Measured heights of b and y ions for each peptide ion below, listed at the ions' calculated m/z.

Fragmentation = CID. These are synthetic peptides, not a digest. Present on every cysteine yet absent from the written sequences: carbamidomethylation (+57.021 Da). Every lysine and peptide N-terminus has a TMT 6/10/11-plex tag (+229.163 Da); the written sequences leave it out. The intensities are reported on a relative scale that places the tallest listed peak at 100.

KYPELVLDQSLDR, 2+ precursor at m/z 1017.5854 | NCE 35
490.262  2% y4
587.428  31% b1
594.873  6% b6++
618.321  49% y5
651.415  2% b7++
708.929  14% b8++
733.348  5% y6
750.491  28% b2
772.958  4% b9++
816.474  5% b10++
846.432  6% y7
847.544  2% b3
873.016  1% b11++
930.530  18% b12++
945.500  4% y8
976.587  17% b4
1058.584  13% y9
1089.671  8% b5
1187.627  3% y10
1188.739  13% b6
1284.679  37% y11
1301.823  8% b7
1416.850  100% b8
1447.743  30% y12
1544.909  4% b9
1631.941  1% b10
1745.025  1% b11
1860.052  43% b12

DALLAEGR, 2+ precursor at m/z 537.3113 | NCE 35
175.119  5% y1
232.140  49% y2
273.156  6% y5++
345.197  30% b1
361.183  3% y3
416.234  15% b2
432.220  10% y4
545.304  8% y5
642.402  48% b4
658.388  14% y6
713.440  54% b5
729.425  45% y7
842.482  100% b6
899.504  16% b7

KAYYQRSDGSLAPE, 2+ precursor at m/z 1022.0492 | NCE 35
587.428  6% b1
658.465  3% b2
678.395  2% b7++
688.315  2% y7
728.839  2% y13++
735.909  100% b8++
764.420  2% b9++
807.936  10% b10++
821.529  3% b3
864.478  38% b11++
899.996  82% b12++
931.448  3% y9
948.523  6% b13++
984.592  2% b4
1059.506  1% y10
1112.651  3% b5
1222.570  3% y11
1268.752  1% b6
1385.633  2% y12
1456.670  5% y13
1470.811  4% b8
1798.985  2% b12